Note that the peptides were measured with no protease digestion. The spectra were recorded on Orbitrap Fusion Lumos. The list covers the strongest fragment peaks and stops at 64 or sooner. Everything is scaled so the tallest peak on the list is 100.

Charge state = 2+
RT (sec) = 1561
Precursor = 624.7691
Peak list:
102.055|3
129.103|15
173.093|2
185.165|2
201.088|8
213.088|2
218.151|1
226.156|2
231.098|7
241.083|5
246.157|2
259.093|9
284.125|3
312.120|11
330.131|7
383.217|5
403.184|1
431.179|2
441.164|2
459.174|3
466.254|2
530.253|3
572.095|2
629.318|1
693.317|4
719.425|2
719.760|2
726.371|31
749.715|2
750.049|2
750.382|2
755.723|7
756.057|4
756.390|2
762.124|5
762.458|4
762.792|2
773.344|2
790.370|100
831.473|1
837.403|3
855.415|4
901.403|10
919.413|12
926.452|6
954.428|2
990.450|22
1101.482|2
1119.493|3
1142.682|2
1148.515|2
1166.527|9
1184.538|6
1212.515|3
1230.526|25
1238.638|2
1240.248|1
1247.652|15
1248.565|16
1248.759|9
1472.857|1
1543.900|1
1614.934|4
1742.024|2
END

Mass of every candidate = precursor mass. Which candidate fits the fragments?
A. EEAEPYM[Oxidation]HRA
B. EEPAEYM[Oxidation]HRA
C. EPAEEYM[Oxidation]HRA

Option: A; peptide: EEAEPYM[Oxidation]HRA.

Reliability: firm
Ion assignments:
* 790.370 = y6
* 726.371 = y6-CH4SO
* 990.450 = y8
* 919.413 = y7
* 312.120 = b3-H2O
* 901.403 = y7-H2O
* 259.093 = b2
* 201.088 = internal-EA
* 330.131 = b3
* 231.098 = a2
* 926.452 = y8-CH4SO
* 383.217 = y3
* 241.083 = b2-H2O
* 693.317 = y5
* 855.415 = y7-CH4SO
* 530.253 = y4
* 459.174 = b4
* 1119.493 = y9
* 102.055 = a1
* 773.344 = y6-NH3
* 441.164 = b4-H2O
* 1101.482 = y9-H2O
* 246.157 = y2
* 466.254 = y4-CH4SO
* 173.093 = internal-EA-CO
* 431.179 = a4
* 629.318 = y5-CH4SO